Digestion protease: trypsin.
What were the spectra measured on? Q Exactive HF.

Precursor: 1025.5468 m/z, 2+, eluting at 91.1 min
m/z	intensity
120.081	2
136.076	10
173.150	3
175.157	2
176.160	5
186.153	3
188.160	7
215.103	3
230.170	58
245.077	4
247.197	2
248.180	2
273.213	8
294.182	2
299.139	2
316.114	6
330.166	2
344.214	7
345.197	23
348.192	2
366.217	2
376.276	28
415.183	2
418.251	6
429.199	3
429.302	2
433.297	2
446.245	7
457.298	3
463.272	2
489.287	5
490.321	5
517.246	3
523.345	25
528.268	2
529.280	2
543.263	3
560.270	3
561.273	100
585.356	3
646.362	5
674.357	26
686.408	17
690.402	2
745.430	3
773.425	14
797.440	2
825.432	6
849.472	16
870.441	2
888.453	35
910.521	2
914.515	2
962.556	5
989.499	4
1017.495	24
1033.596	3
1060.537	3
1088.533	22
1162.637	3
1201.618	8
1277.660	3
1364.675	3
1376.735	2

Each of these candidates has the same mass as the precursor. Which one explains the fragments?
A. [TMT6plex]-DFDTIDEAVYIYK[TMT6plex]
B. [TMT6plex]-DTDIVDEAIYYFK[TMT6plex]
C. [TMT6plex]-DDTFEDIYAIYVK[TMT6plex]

Answer: B ([TMT6plex]-DTDIVDEAIYYFK[TMT6plex]).

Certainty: high, 99%
Fragment annotation: y1 +K[TMT6plex] = 376.276 | y2 +F = 523.345 | y3 +Y = 686.408 | y4 +Y = 849.472 | y5 +I = 962.556 | y6 +A = 1033.596 | y7 +E = 1162.637 | y8 +D = 1277.660 | y9 +V = 1376.735 | b1 +[TMT6plex]-D = 345.197 | b2 +T = 446.245 | b3 +D = 561.273 | b4 +I = 674.357 | b5 +V = 773.425 | b6 +D = 888.453 | b7 +E = 1017.495 | b8 +A = 1088.533 | b9 +I = 1201.618 | b10 +Y = 1364.675 | b3-H2O = 543.263 | b6-H2O = 870.441 | a2 = 418.251 | a4 = 646.362 | a5 = 745.430 | a7 = 989.499 | a8 = 1060.537 | int VD = 215.103 | int DE = 245.077 | int DEA = 316.114 | int TDI = 330.166 | int AIY = 348.192 | int VDEA = 415.183 | int DEAI = 429.199 | imm F = 120.081 | imm Y = 136.076 | tag ion = 230.170